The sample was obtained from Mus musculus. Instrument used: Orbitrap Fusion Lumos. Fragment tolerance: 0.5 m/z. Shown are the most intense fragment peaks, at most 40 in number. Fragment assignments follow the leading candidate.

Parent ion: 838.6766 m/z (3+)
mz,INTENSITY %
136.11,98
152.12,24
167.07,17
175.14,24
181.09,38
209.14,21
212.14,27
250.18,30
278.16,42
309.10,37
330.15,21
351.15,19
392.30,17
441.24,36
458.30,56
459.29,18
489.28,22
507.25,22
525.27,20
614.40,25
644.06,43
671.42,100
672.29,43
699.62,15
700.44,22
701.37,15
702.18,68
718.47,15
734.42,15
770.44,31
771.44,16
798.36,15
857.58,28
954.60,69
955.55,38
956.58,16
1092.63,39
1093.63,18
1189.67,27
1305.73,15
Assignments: -
Best hit: no reliable match
Observed mass: 2513.008 Da